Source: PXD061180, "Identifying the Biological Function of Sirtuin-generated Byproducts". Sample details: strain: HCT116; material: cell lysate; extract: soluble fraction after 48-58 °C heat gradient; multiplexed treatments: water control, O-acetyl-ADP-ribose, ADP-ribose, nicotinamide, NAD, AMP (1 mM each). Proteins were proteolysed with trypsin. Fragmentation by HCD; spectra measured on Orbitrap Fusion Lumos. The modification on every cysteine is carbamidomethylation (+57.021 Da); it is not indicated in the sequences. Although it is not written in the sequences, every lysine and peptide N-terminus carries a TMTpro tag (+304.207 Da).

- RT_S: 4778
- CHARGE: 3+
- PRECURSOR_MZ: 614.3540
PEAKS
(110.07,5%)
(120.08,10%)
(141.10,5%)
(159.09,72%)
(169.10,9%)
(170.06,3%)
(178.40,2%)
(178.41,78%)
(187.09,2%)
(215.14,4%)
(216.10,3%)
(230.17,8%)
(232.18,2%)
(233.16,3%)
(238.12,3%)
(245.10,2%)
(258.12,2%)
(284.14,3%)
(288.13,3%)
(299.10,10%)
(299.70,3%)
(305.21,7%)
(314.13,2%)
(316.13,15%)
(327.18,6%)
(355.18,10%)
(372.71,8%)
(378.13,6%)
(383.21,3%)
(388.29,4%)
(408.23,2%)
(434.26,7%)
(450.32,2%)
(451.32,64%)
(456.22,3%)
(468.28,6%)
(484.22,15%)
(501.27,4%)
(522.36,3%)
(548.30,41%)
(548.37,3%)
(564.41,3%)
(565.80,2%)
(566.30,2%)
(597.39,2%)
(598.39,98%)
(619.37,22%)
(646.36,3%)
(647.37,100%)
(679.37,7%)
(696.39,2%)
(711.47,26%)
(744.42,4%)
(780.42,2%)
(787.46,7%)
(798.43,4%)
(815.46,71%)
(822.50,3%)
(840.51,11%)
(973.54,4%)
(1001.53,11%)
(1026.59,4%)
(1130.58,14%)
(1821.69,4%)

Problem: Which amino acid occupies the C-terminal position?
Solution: Lysine, written K.

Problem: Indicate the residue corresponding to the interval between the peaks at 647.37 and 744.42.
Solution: The spacing of 97.05 matches proline (P), whose residue mass is 97.05.

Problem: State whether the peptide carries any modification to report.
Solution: Modifications to report: none.

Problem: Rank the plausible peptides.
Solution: ENVPAWEIFK
Confidence: 0.99

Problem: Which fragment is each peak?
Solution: 120.08 F immonium; 141.10 internal PA-CO; 159.09 W immonium; 169.10 internal PA; 258.12 internal AW; 288.13 internal WE-CO; 299.70 y2++; 305.21 intact tag; 316.13 internal WE; 355.18 internal PAW; 434.26 b1; 451.32 y1; 484.22 internal PAWE; 548.30 b2; 598.39 y2; 619.37 a3; 647.37 b3; 711.47 y3; 744.42 b4; 787.46 a5; 798.43 b5-NH3; 815.46 b5; 822.50 y4-H2O; 840.51 y4; 1026.59 y5; 1130.58 b7

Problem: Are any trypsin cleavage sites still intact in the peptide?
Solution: There are none.

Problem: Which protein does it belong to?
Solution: RNA helicase aquarius (AQR, O60306), residues 104 to 113.

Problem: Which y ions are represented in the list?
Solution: y1, y2, y3, y4 and y5.